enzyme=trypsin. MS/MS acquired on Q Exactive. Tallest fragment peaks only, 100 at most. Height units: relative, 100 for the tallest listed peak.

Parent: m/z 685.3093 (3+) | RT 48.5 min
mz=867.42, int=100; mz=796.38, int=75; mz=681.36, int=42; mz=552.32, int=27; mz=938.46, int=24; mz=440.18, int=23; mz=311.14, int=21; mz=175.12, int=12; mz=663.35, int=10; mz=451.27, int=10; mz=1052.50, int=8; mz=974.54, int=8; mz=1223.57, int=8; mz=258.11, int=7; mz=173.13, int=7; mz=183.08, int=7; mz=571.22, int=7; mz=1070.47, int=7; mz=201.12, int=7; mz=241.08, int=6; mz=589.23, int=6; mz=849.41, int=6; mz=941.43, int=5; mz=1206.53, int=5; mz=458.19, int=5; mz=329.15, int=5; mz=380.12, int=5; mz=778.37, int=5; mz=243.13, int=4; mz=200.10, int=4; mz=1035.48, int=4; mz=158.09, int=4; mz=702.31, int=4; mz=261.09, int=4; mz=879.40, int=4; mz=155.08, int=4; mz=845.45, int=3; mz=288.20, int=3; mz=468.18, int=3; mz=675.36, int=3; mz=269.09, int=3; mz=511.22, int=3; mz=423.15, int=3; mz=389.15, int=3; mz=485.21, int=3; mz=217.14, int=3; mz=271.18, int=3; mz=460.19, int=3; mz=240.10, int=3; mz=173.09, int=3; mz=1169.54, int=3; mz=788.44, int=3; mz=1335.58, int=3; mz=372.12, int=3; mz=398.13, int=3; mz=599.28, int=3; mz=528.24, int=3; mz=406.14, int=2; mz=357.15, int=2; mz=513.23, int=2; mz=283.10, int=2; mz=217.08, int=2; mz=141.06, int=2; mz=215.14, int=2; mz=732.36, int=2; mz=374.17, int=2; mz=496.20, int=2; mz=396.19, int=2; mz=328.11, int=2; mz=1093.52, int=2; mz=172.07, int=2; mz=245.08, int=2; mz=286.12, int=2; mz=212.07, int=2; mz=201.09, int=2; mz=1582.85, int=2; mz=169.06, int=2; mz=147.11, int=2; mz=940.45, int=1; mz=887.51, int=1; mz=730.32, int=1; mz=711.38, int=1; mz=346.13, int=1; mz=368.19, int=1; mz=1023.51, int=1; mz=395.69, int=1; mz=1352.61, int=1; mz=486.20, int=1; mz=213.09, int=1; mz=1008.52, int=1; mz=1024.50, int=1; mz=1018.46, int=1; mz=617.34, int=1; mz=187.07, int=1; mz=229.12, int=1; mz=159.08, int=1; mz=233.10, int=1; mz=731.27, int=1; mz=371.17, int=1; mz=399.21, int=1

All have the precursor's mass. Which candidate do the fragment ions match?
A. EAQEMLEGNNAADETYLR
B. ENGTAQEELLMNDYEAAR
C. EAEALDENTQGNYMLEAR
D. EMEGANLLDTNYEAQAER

Candidate A: EAQEMLEGNNAADETYLR.

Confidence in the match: secure, 99%
Labelled peaks: y1 175.12, y2 288.20, y3 451.27, y4 552.32, y5 681.36, y6 796.38, y7 867.42, y8 938.46, y9 1052.50, y11 1223.57, y12 1352.61, b2 201.09, b3 329.15, b4 458.19, b5 589.23, b6 702.31, y1-NH3 158.09, y2-NH3 271.18, y5-H2O 663.35, y6-H2O 778.37, y7-H2O 849.41, y9-NH3 1035.48, y11-NH3 1206.53, y12-NH3 1335.58, b2-H2O 183.08, b3-H2O 311.14, b4-H2O 440.18, b5-H2O 571.22, a2 173.09, internal EG-CO 159.08, internal EG-H2O 169.06, internal GN 172.07, internal EG 187.07, internal AQ 200.10, internal LE-CO 215.14, internal DE-CO 217.08, internal EM-CO 233.10, internal QE-H2O 240.10, internal LE 243.13, internal DE 245.08, internal QE 258.11, internal EM 261.09, internal GNN 286.12, internal DET-H2O 328.11, internal DET 346.13, internal GNNA 357.15, internal NNAA 371.17, internal EML 374.17, internal QEM 389.15, internal AQEM 460.19